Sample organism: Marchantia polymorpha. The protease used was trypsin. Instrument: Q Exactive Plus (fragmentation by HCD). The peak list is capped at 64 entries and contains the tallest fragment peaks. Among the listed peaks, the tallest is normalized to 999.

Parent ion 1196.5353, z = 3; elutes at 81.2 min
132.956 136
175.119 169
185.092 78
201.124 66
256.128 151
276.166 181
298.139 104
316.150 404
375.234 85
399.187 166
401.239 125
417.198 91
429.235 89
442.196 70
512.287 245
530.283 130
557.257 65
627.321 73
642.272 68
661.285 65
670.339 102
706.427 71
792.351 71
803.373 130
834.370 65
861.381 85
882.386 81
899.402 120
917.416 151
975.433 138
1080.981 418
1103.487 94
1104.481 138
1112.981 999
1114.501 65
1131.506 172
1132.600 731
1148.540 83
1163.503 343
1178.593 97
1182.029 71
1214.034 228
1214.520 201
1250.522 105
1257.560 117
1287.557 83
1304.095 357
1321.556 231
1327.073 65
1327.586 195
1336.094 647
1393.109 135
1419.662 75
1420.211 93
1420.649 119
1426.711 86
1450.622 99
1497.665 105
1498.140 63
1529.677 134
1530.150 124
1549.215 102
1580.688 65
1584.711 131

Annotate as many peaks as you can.
175.119 → y1+ +R
276.166 → y2+ +T
375.234 → y3+ +V
512.287 → y4+ +H
627.321 → y5+ +D
861.381 → y7+ +SM(ox)
975.433 → y8+ +N
1103.487 → y9+ +Q
1250.522 → y10+ +M(ox)
1321.556 → y11+ +A
661.285 → y11++
1420.649 → y12+ +V
792.351 → y13++ +Y
1112.981 → y20++
1163.503 → y21++ +T
1214.034 → y22++ +T
1287.557 → y23++ +F
1336.094 → y24++ +P
1393.109 → y25++ +N
1450.622 → y26++ +D
1529.677 → y28++ +GT
201.124 → b2+ +LS
316.150 → b3+ +D
429.235 → b4+ +L
530.283 → b5+ +T
803.373 → b8+ +GTD
917.416 → b9+ +N
1257.560 → y11-CH4SO+
1080.981 → y20-CH4SO++
1104.481 → y20-NH3++
1131.506 → y21-CH4SO++
1182.029 → y22-CH4SO++
1304.095 → y24-CH4SO++
1327.073 → y24-H2O++
1327.586 → y24-NH3++
1497.665 → y28-CH4SO++
298.139 → b3-H2O+
670.339 → b7-H2O+
899.402 → b9-H2O+
401.239 → a4+
256.128 → internal TPG
417.198 → internal SDLT
442.196 → internal PGSAE

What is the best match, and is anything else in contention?
LSDLTGTDNPFTTPGSAEAEYVAM(ox)QNSM(ox)DHVTR
Match confidence: very high

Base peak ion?
m/z 1112.981 represents y20++, namely the last 20 residues (PGSAEAEYVAMQNSMDHVTR), charge 2+.

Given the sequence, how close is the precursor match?
Calculated m/z: 1196.5349; error: +0.4 ppm.

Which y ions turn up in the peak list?
y1, y2, y3, y4, y5, y7, y8, y9, y10, y11, y12, y13, y20, y21, y22, y23, y24, y25, y26 and y28.